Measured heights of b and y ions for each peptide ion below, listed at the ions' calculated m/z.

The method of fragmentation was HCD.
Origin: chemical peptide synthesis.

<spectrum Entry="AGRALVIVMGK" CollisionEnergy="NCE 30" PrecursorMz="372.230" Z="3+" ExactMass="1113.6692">
<mz>129.066 147.113 204.134 217.625 235.148 274.167 285.167 335.175 356.204 434.243 456.278 469.288 547.327 568.357 646.396 681.441 780.509</mz>
<rel_int>1 29 70 3 2 3 8 77 12 55 7 72 26 100 2 20 1</rel_int>
<ann>"b2+" "y1+" "y2+" "y4++" "b5++" "y5++" "b3+" "y3+" "b4+" "y4+" "b9++" "b5+" "y5+" "b6+" "y6+" "b7+" "b8+"</ann>
</spectrum>

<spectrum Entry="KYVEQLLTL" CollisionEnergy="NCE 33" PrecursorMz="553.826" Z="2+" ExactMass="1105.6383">
<mz>132.102 233.150 260.642 292.166 324.671 346.234 381.213 391.234 488.279 520.277 648.335 761.419 874.503 975.551</mz>
<rel_int>37 100 1 4 8 1 3 12 13 9 43 87 43 11</rel_int>
<ann>"y1+" "y2+" "b4++" "b2+" "b5++" "y3+" "b6++" "b3+" "b8++" "b4+" "b5+" "b6+" "b7+" "b8+"</ann>
</spectrum>

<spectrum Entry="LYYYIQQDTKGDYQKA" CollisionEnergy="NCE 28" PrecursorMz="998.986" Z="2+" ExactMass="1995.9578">
<mz>218.150 277.155 346.208 440.218 509.272 603.281 641.307 681.320 697.849 716.365 779.381 809.415 844.424 860.912 910.463 942.444 954.462 1025.490 1087.510 1153.548 1281.607 1316.652 1394.691 1488.701 1557.754 1720.818 1779.822</mz>
<rel_int>45 73 7 100 20 48 7 30 17 20 40 11 8 65 27 14 8 28 10 37 55 4 39 15 16 7 6</rel_int>
<ann>"y2+" "b2+" "y3+" "b3+" "y4+" "b4+" "y11++" "y6+" "y12++" "b5+" "y13++" "y7+" "b6+" "y14++" "y8+" "y15++" "b15++" "y9+" "b8+" "y10+" "y11+" "b10+" "y12+" "b12+" "y13+" "y14+" "b14+"</ann>
</spectrum>

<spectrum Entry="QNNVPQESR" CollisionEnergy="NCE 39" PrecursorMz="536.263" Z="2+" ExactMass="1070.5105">
<mz>175.119 243.109 262.151 308.656 357.152 391.194 519.252 616.305 715.373 829.416 943.459</mz>
<rel_int>19 10 24 6 6 6 9 100 9 14 6</rel_int>
<ann>"y1+" "b2+" "y2+" "y5++" "b3+" "y3+" "y4+" "y5+" "y6+" "y7+" "y8+"</ann>
</spectrum>

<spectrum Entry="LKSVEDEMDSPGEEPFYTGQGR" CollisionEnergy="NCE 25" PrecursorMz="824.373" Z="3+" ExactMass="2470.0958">
<mz>232.140 242.186 417.220 463.230 518.268 527.751 557.329 567.753 616.279 644.790 669.310 681.331 709.311 712.826 773.833 801.399 822.359 828.400 925.453 932.439 1047.466 1054.495 1134.498 1240.559 1288.573 1337.612 1546.658</mz>
<rel_int>3 4 15 87 27 5 5 2 3 3 44 30 9 8 16 9 4 16 100 4 10 13 28 6 3 5 21</rel_int>
<ann>"y2+" "b2+" "y4+" "y8++" "y5+" "y9++" "b5+" "b10++" "b11++" "b12++" "y12++" "y6+" "b13++" "y13++" "b14++" "b7+" "b15++" "y7+" "y8+" "b8+" "b9+" "y9+" "b10+" "y11+" "b12+" "y12+" "b14+"</ann>
</spectrum>

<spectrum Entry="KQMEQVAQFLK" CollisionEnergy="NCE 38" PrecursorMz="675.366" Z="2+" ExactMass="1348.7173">
<mz>147.113 257.161 260.197 323.155 372.689 388.201 407.265 535.324 602.313 606.361 645.302 705.429 744.371 815.408 833.488 943.467 962.531 1090.535 1093.571 1203.619 1221.630</mz>
<rel_int>100 30 66 7 7 17 61 30 4 70 44 29 48 48 18 38 23 11 38 4 11</rel_int>
<ann>"y1+" "b2+" "y2+" "b5++" "b6++" "b3+" "y3+" "y4+" "b10++" "y5+" "b5+" "y6+" "b6+" "b7+" "y7+" "b8+" "y8+" "b9+" "y9+" "b10+" "y10+"</ann>
</spectrum>

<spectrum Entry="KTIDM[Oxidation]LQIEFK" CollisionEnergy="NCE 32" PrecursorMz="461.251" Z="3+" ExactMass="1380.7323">
<mz>147.113 229.634 230.150 268.658 294.181 303.152 332.687 343.234 359.694 389.229 423.224 423.723 458.261 462.747 536.308 605.296 664.366 718.380 777.451 846.439 924.486 959.523 1039.513 1088.566</mz>
<rel_int>32 2 5 2 100 23 1 10 2 1 28 1 59 1 65 52 23 13 8 4 1 1 1 1</rel_int>
<ann>"y1+" "b4++" "b2+" "y4++" "y2+" "b5++" "y5++" "b3+" "b6++" "y6++" "y3+" "b7++" "b4+" "y7++" "y4+" "b5+" "y5+" "b6+" "y6+" "b7+" "y7+" "b8+" "y8+" "b9+"</ann>
</spectrum>

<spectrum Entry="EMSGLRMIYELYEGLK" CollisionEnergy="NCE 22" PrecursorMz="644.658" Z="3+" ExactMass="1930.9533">
<mz>147.113 261.090 317.218 361.708 426.229 446.261 459.730 507.761 564.303 605.783 609.324 707.874 722.408 764.416 792.926 836.442 851.451 901.963 918.454 1014.514 1210.559</mz>
<rel_int>6 14 12 12 5 13 3 32 2 3 64 27 55 5 20 100 57 2 3 78 2</rel_int>
<ann>"y1+" "b2+" "y3+" "y6++" "y7++" "y4+" "b8++" "y8++" "y9++" "b10++" "y5+" "y11++" "y6+" "y12++" "y13++" "y14++" "y7+" "y15++" "b8+" "y8+" "b10+"</ann>
</spectrum>

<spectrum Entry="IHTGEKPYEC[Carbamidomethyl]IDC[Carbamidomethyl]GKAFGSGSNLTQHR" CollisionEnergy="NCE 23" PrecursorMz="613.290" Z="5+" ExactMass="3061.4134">
<mz>156.593 175.119 220.622 251.150 271.146 312.178 327.688 352.198 384.709 428.225 440.236 456.736 463.740 468.244 487.252 500.252 528.261 528.763 538.262 540.595 541.284 578.937 602.297 608.277 620.619 637.815 654.368 664.819 666.357 669.976 712.990 722.332 736.666 765.677 767.344 768.411 799.695 803.691 830.858</mz>
<rel_int>2 9 2 100 15 12 10 14 8 5 26 2 2 2 2 1 4 11 3 39 74 1 22 10 5 19 9 4 3 6 2 11 3 5 2 3 6 11 3</rel_int>
<ann>"y2++" "y1+" "y3++" "b2+" "y4++" "y2+" "y5++" "b3+" "y6++" "y7++" "y3+" "y8++" "b8++" "y13+++" "y14+++" "y9++" "b9++" "y10++" "b5+" "y15+++" "y4+" "y16+++" "y11++" "b10++" "b16+++" "y12++" "y5+" "b11++" "b6+" "y18+++" "y19+++" "b12++" "b20+++" "b21+++" "y20+++" "y6+" "y21+++" "b22+++" "b14++"</ann>
</spectrum>

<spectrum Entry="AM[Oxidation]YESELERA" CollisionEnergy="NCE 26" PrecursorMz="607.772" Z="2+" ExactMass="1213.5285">
<mz>219.080 246.156 375.199 382.143 488.283 498.735 511.186 563.248 572.253 598.218 617.325 704.357 727.260 833.400 840.344 969.387 996.463 1143.499</mz>
<rel_int>47 5 5 10 9 3 6 5 11 1 8 39 1 30 1 1 100 1</rel_int>
<ann>"b2+" "y2+" "y3+" "b3+" "y4+" "y8++" "b4+" "b9++" "y9++" "b5+" "y5+" "y6+" "b6+" "y7+" "b7+" "b8+" "y8+" "y9+"</ann>
</spectrum>